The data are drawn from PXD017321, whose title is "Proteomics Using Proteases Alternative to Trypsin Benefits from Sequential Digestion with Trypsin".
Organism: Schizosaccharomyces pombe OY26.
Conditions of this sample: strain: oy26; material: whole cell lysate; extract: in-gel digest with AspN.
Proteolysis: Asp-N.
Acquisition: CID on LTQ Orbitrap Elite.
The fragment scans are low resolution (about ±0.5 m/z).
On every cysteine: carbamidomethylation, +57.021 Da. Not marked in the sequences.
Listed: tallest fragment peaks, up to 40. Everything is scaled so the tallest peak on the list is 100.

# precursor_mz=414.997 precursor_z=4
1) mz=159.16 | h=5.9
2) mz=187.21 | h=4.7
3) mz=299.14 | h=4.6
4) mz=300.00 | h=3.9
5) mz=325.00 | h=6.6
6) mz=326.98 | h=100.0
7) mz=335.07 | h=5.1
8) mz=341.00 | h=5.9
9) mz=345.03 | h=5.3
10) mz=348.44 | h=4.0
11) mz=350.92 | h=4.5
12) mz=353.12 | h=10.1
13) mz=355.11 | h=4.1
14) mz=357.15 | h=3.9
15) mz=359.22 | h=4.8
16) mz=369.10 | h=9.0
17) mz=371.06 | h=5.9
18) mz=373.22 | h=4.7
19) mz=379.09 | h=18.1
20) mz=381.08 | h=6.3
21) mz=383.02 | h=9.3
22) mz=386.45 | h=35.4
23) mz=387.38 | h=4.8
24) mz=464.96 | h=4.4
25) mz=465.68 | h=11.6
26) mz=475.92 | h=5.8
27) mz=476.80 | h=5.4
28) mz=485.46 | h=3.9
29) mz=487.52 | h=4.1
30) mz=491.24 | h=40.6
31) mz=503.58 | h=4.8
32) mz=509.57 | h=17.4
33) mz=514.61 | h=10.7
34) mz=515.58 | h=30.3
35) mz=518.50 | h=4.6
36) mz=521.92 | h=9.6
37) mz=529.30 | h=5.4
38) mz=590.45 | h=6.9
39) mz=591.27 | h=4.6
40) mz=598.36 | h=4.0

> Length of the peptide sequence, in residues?
Residue count: 14.

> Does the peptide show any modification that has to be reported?
Modifications to report: none.

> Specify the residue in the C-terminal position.
Leucine or isoleucine, written L/I.

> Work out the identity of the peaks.
359.22 = y3 +KVL, 465.68 = y8 2+, 590.45 = y10 2+ +HL, 491.24 = y12 3+ +YK, 514.61 = y13 3+ +A, 187.21 = b2 +DA, 509.57 = b13 3+, 159.16 = a2

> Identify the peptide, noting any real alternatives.
DAYKHLLSIEKKVL
Conf.: very strong

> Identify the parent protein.
N-terminal acetyltransferase A complex subunit nat1 (nat1, O74985), residues 206 to 219.

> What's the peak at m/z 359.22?
The peak at m/z 359.22 is assigned to y3, which represents the last 3 residues (KVL), charge 1+.

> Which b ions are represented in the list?
b2 and b13.

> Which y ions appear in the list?
y3, y8, y10, y12 and y13.